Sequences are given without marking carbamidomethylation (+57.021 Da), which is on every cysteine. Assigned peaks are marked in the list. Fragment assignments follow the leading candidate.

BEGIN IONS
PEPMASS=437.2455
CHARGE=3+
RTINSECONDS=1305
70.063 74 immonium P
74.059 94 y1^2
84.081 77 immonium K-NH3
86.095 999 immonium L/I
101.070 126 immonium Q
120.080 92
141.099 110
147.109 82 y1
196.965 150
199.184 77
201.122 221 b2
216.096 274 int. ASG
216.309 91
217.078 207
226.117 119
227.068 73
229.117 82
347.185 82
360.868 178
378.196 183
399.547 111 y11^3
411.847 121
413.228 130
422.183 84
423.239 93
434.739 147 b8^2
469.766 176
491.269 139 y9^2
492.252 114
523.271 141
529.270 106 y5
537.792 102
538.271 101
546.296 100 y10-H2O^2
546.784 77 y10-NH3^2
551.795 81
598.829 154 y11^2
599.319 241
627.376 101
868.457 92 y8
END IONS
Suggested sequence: ISQLPK[+43.0058]ASGTHK (0.75); else ISQLPKASGTHK[+43.0058] (0.05)
The fragments leave the site open.
From protein: Adenosine kinase (L484_013051, W9SI26) | Residues: 244-255 | Observed mass: 1308.715 Da

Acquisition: Sampled organism(s): Morus alba. Sample conditions: material: suspension culture cells; extract: total protein, phenol extraction, tryptic digest. Proteolysis was carried out with trypsin. Peptides were fragmented with CID and the spectra were recorded on 6550 iFunnel Q-TOF LC/MS.